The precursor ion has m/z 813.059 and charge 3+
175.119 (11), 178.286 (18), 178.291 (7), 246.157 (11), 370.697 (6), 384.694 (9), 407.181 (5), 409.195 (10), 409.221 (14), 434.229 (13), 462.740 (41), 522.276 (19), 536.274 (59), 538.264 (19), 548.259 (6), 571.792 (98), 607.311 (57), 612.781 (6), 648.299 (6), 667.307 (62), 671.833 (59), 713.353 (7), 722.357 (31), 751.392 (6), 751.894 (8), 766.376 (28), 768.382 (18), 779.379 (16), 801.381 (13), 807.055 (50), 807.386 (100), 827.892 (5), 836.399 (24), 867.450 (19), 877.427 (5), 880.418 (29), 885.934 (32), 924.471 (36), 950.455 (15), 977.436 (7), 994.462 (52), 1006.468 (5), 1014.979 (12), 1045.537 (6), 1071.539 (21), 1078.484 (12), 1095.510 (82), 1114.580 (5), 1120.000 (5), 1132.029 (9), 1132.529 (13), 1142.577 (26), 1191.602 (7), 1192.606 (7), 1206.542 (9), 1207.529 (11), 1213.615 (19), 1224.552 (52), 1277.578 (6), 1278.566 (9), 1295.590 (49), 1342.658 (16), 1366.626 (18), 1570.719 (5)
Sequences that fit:
1. DHRPYVVGFAAETNNVEEYAR, 0.98
Mods: none
Molecular formula: C107H157N31O35
Calculated mass: 2436.1458 Da
Matched intensity: 93%
Backbone bonds with an ion: 16 of 20
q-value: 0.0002
Precursor neutral mass: 2436.155 Da
Order not fixed by the main ion series: D1-R3, P4-V6
Matched peaks:
  807.39 precursor-17^3+
  571.79 b(10)^2+
  1095.51 y(9)
  667.31 y(5)
  671.83 b(12)^2+
  536.27 b(9)^2+
  607.31 b(11)^2+
  1224.55 y(10)
  994.46 y(8)
  807.06 precursor-18^3+
  1295.59 y(11)
  462.74 b(8)^2+
  924.47 b(8)
  885.93 b(16)^2+
  722.36 b(13)^2+
  880.42 y(7)
  766.38 y(6)
  1142.58 b(10)
  836.40 b(15)^2+
  1071.54 b(9)
  867.45 b(7)
  538.26 y(4)
  1213.62 b(11)
  768.38 b(6)
  1366.63 y(12)
  1342.66 b(12)
  779.38 b(14)^2+
  950.46 b(17)^2+
  409.22 y(3)
  434.23 b(7)^2+
  1132.53 b(20)^2+ isotope
  1014.98 b(18)^2+
  1078.48 y(9)-17
  175.12 y(1)
  1207.53 y(10)-17
  246.16 y(2)
  409.20 b(3)
  1206.54 y(10)-18
  1278.57 y(11)-17
  384.69 b(6)^2+
  1132.03 b(20)^2+
  977.44 y(8)-17
  713.35 b(13)-18^2+
  1277.58 y(11)-18
  648.30 y(11)^2+
  548.26 y(9)^2+
  612.78 y(10)^2+
  1006.47 b(18)-17^2+
  827.89 b(15)-17^2+
  877.43 b(16)-17^2+
  1114.58 a(10)
  1570.72 y(14)

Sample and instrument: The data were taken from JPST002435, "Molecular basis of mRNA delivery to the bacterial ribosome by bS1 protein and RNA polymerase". Species sampled: Escherichia coli. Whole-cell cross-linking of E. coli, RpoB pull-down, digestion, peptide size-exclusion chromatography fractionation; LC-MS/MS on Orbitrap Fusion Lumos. Recorded for this sample: fraction: peptide SEC fraction 9. The sample was digested using trypsin. MS instrument: Orbitrap Fusion Lumos | fragmentation: HCD.